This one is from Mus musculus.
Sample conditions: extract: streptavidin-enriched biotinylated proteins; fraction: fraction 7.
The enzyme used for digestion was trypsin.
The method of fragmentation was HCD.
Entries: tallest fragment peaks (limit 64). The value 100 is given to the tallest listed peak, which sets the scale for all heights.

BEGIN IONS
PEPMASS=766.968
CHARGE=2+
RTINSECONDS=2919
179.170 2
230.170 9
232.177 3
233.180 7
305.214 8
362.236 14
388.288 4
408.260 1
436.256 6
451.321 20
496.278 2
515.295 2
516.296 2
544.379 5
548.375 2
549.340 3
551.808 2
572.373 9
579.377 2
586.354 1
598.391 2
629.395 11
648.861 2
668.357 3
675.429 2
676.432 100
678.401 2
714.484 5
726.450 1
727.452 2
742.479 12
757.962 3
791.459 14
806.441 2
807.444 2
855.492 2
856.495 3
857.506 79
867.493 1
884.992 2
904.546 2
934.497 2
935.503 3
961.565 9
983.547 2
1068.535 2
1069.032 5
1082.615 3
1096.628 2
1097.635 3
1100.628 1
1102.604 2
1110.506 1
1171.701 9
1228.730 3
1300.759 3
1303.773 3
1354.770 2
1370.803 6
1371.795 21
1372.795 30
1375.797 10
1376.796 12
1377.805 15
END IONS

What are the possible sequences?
{"[TMTpro]-GPLGIDPQK[TMTpro]": "99%"}

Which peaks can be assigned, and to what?
  305.21 tag ion
  362.24 b1
  451.32 y1
  496.28 PLGID internal
  544.38 a3
  572.37 b3
  579.38 y2
  586.35 y8++
  629.40 b4
  676.43 y3
  714.48 a5
  742.48 b5
  757.96 p-H2O++
  791.46 y4
  857.51 b6
  904.55 y5
  961.57 y6
  1082.62 b8
  1171.70 y8